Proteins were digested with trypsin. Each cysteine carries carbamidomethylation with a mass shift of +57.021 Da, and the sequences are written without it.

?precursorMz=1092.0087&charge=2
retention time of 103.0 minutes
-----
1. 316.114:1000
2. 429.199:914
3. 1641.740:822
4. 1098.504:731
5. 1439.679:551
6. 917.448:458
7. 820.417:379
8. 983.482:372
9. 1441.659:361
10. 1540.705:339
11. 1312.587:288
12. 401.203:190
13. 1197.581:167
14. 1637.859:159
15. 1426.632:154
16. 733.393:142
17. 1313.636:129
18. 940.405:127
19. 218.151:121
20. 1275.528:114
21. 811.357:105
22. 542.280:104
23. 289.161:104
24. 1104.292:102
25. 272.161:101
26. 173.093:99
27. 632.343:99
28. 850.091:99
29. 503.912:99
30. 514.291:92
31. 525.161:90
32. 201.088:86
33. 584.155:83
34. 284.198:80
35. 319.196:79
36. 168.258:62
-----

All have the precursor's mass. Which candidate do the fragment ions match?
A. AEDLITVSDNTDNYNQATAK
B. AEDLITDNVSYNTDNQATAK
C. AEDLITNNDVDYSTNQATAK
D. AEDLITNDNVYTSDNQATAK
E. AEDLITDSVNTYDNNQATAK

Chosen: C (AEDLITNNDVDYSTNQATAK). b and y ions that find a matching peak: 9 for A, 9 for B, 16 for C, 12 for D and 9 for E.

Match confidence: 0.99
Ions assigned: 173.093 -> a2 | 201.088 -> b2 | 218.151 -> y2 | 316.114 -> b3 | 319.196 -> y3 | 401.203 -> a4 | 429.199 -> b4 | 514.291 -> a5 | 542.280 -> b5 | 632.343 -> y6 | 733.393 -> y7 | 820.417 -> y8 | 983.482 -> y9 | 1098.504 -> y10 | 1197.581 -> y11 | 1312.587 -> y12 | 1426.632 -> y13 | 1540.705 -> y14 | 1641.740 -> y15